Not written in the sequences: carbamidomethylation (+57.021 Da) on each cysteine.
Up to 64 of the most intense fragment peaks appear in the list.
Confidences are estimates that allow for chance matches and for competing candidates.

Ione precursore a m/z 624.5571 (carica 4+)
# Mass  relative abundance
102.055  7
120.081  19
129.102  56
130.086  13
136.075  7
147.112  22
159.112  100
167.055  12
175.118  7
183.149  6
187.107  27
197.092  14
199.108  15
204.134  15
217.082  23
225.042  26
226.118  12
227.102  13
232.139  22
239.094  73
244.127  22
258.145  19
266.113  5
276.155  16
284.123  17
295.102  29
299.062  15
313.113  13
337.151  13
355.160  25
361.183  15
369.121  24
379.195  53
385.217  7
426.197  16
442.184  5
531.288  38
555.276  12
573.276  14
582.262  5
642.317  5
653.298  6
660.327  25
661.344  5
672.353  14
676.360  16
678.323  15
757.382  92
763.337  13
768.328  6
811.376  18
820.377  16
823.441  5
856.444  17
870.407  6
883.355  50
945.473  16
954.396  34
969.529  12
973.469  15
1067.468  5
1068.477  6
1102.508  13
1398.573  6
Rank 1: DRYFADDALSEDKLVPEGIEGR (99%)
Modified residues: none; Theoretical neutral mass: 2494.1976 Da; Error: +0.7 ppm; Intensity explained: 39%; Precursor neutral mass: 2494.199 Da; Order not shown by the fragments: D1-F4, S10-D12, G18-I19
Fragment ions:
mz,ion
102.055,immonium E
120.081,immonium F
136.075,immonium Y
175.118,y1
232.139,y2
266.113,internal PEG-H2O
284.123,internal PEG
361.183,y3
379.195,y7 2+
442.184,b7 2+
531.288,y5
582.262,b4
642.317,y6-H2O
653.298,b5
660.327,y6
757.382,y7
768.328,b6
811.376,b14-H2O 2+
820.377,b14 2+
856.444,y8
883.355,b7
954.396,b8
969.529,y9
1067.468,b9
1068.477,b9 isotope
1398.573,b12

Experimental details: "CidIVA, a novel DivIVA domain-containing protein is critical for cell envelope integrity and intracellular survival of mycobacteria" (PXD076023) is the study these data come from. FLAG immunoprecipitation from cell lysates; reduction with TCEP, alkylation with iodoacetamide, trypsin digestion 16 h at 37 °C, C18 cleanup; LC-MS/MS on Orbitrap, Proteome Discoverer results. Recorded for this sample: organism: Mycobacterium smegmatis; material: cell lysate immunoprecipitate; treatment: anti-FLAG pull-down; time: 12 h growth. Proteins were subjected to digestion with trypsin. The mass spectrometer used was orbitrap, with HCD as the fragmentation method.